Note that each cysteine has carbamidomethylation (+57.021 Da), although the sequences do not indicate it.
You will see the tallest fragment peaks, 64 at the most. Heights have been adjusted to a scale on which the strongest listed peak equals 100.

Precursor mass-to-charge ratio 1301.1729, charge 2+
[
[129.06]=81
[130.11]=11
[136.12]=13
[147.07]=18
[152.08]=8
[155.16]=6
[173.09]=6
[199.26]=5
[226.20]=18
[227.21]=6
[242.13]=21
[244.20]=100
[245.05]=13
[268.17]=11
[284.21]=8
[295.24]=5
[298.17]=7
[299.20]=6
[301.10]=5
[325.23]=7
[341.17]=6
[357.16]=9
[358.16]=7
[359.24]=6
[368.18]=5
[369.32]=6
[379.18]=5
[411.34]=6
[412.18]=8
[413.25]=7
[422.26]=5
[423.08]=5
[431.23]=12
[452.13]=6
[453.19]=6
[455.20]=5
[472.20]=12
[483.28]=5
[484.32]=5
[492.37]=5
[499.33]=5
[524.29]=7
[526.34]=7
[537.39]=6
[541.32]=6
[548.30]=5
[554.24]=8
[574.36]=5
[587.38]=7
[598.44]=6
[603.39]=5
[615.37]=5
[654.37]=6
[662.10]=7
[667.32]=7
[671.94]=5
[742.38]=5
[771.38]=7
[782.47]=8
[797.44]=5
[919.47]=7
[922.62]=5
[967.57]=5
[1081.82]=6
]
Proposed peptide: ATLKPEGQAALDQLYSQLSN[Deamidated]LDPK
Estimated confidence: 80%
Observed mass: 2600.331 Da
Peak labels: {"129.06": "y1-18", "136.12": "imm Y", "147.07": "y1", "155.16": "b2-18", "173.09": "b2", "226.20": "y2-18", "244.20": "y2", "268.17": "b3-18", "341.17": "y3-18", "455.20": "y4-17", "472.20": "y4", "483.28": "a5", "587.38": "y5", "797.44": "a8", "967.57": "b10"}

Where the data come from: Species sampled: Escherichia coli. Conditions of this sample: material: cell pellet; medium: Mueller-Hinton II broth; time: overnight culture. Proteins were proteolysed with trypsin. Instrument: Orbitrap Fusion Lumos (fragmentation by HCD). Fragment m/z values are accurate only to about 0.5.